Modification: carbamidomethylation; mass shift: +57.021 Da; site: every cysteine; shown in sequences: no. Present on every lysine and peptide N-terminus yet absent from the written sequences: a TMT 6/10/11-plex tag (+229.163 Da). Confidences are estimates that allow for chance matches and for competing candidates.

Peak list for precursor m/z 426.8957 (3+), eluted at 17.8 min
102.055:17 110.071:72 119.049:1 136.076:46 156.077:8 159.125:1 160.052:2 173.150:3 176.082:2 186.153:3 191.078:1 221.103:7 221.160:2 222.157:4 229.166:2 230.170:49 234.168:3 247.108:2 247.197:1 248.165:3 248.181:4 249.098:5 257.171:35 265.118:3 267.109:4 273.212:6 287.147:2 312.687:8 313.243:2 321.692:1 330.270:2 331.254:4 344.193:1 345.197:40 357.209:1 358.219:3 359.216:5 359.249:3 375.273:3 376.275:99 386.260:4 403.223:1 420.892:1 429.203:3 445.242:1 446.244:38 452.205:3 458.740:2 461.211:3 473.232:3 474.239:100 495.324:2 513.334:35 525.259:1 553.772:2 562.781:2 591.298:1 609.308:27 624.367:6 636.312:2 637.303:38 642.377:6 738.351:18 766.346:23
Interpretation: DEEGGWK
Confidence in the match: leaning, 70%
Other candidates: none of these [doubtful, 30%]
Annotation:
ion	m/z
imm. E	102.055
whole tag	230.170
b1+	345.197
y1-NH3+	359.249
y1+	376.275
y5++	403.223
prec-H2O+++	420.892
a2+	446.244
y6-H2O++	458.740
b2+	474.239

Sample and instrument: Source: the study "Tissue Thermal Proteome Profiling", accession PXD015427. Origin (species): Rattus norvegicus. Proteins were proteolysed with trypsin. Run on Q Exactive, fragmented with HCD.